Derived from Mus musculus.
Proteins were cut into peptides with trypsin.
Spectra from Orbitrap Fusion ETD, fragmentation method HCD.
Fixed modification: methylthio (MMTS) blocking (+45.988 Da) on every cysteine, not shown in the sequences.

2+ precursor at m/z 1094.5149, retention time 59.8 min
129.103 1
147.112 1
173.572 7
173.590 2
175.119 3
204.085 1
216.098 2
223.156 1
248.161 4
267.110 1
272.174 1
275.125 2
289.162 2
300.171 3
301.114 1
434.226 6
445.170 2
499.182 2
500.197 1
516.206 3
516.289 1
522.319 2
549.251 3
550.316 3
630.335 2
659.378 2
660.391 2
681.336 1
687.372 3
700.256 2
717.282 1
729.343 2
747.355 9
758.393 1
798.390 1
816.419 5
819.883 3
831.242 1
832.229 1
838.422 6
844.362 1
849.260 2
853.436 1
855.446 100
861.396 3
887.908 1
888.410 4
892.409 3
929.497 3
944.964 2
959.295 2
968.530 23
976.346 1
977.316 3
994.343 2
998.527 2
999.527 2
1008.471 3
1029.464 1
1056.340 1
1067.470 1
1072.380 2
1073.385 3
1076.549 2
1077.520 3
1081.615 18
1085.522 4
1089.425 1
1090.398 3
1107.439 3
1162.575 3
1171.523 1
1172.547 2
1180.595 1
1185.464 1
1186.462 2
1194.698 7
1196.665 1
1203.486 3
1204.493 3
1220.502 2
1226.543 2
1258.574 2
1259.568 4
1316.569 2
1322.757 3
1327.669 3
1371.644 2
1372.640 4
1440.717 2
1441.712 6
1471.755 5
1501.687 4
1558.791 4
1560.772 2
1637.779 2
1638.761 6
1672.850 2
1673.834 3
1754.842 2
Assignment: NTNDANSCQIIIPQNQVNR [99%]
Monoisotopic mass: 2187.0161 Da
Bonds covered: 15 of 18
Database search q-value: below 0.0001
Residues the ladder does not order: N1-T2, N3-D4, Q16-V17
What each peak is:
* 855.446 = y7
* 968.530 = y8
* 1081.615 = y9
* 1194.698 = y10
* 838.422 = y7-NH3
* 1471.755 = y12
* 1085.522 = precursor-H2O²⁺
* 1558.791 = y13
* 1322.757 = y11
* 1090.398 = b10-NH3
* 977.316 = b9-NH3
* 1204.493 = b11-NH3 13C
* 516.206 = b5
* 1203.486 = b11-NH3
* 175.119 = y1
* 216.098 = b2
* 1316.569 = b12-NH3
* 289.162 = y2
* 700.256 = b7-NH3
* 445.170 = b4
* 849.260 = b8-NH3
* 499.182 = b5-NH3
* 630.335 = y5
* 994.343 = b9
* 1220.502 = b11
* 516.289 = y4
* 758.393 = y6
* 681.336 = int. PQNQVN
* 717.282 = b7
* 301.114 = int. NDA
Looks chimeric with: LWLHHELSYFNPTDGETK, 2+, precursor 1094.03. Ions: y1 147.112, y2 248.161, b2 300.171, y4 434.226, y5 549.251, b4 550.316, b5 687.372, y7 747.355, b6 816.419, y8 861.396, b7 929.497, y9 1008.471, y10 1171.523, y12 1371.644, b11 1440.717